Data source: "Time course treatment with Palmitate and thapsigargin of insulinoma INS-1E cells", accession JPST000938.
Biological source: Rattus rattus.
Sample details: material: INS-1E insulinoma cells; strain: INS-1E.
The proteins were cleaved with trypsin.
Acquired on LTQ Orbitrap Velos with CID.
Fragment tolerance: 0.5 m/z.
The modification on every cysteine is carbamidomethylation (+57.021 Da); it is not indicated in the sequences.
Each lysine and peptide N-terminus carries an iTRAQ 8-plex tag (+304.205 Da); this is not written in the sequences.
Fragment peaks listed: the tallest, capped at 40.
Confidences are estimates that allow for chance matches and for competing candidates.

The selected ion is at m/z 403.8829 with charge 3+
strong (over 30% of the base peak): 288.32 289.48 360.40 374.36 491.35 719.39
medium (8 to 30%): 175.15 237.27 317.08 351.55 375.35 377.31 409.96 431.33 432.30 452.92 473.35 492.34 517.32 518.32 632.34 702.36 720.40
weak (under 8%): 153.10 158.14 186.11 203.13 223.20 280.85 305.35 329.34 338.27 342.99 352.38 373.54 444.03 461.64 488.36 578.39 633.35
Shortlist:
#1 SVSDNDIR | 0.99
Modified residues: only the fixed ones | Calculated mass: 1208.6304 Da | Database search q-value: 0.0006 | Neutral mass: 1208.627 Da | Stretches of unproven order: N5-D6
Marked peaks: 288.32: y2, 360.40: y6²⁺, 491.35: b2, 719.39: y6, 517.32: y4, 317.08: y5²⁺, 632.34: y5, 452.92: b6-H2O²⁺, 175.15: y1, 492.34: b2 isotope, 720.40: y6 isotope, 473.35: b2-H2O, 409.96: y7²⁺, 702.36: y6-NH3, 578.39: b3, 338.27: b4-H2O²⁺, 158.14: y1-NH3, 633.35: y5 isotope